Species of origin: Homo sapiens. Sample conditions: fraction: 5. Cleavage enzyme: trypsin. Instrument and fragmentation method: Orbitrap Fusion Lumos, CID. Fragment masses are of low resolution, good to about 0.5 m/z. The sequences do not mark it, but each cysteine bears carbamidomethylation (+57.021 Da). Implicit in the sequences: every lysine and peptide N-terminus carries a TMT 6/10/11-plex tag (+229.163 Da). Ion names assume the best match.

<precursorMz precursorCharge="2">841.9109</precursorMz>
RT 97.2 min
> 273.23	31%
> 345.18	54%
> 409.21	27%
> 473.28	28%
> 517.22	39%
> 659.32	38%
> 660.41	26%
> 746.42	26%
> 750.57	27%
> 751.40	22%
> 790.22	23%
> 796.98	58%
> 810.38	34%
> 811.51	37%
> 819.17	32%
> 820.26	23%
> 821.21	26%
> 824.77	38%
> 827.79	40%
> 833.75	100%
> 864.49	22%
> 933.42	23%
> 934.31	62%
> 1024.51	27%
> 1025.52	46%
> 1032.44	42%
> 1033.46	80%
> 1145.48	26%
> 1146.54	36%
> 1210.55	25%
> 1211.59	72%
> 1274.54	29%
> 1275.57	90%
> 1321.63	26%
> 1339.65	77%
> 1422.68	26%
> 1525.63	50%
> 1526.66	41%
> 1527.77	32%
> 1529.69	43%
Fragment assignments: y3 at 409.21 | y6 at 750.57 | y7 at 864.49 | y8 at 1024.51 | y9 at 1210.55 | b1 at 345.18 | b2 at 473.28 | b3 at 659.32 | b5 at 933.42 | b6 at 1032.44 | b7 at 1145.48 | b8 at 1274.54 | y10-NH3 at 1321.63
Call: DQWCNVLEFSR (prob. 99%)
Calculated monoisotopic mass: 1681.8085 Da | Precursor mass error: -0.8 ppm | Cleavages seen: 8 of 10 | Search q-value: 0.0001 | Organism: Homo sapiens | Order taken from the database: F9-R11